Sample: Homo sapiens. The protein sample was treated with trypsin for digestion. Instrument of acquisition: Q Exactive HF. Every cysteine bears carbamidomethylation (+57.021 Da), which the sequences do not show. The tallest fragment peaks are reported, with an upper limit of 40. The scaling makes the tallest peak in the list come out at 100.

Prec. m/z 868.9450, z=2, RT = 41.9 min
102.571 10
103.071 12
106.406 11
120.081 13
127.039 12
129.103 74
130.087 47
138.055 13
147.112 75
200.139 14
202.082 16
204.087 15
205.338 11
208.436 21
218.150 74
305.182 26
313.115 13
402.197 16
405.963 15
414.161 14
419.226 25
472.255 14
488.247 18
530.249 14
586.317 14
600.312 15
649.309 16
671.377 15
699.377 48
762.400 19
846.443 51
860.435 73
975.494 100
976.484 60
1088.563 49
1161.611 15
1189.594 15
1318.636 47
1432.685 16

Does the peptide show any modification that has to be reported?
No reportable modification.

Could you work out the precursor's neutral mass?
1735.875 Da, i.e. (m/z − 1.00728) × 2.

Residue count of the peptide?
It has 15 residues.

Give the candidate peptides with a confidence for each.
1) SREVQVFEITENSAK (confidence 0.99)

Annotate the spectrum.
y1 147.112; y2 218.150; y3 305.182; y4 419.226; y6 649.309; y7 762.400; b4 472.255; b5 600.312; b6 699.377; b7 846.443; b8 975.494; b8 2+ 488.247; b9 1088.563; b12 1432.685; y1-H2O 129.103; y1-NH3 130.087; y2-H2O 200.139; y4-NH3 402.197; y5-H2O 530.249; b10-H2O 2+ 586.317; precursor-NH3 2+ 860.435; int. NS 202.082; imm(F) 120.081

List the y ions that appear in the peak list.
y1, y2, y3, y4, y6 and y7.

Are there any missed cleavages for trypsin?
The number of missed sites is 1: after R2.

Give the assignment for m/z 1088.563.
The ion observed at m/z 1088.563 is b9. It represents the first 9 residues (SREVQVFEI), charge 1+.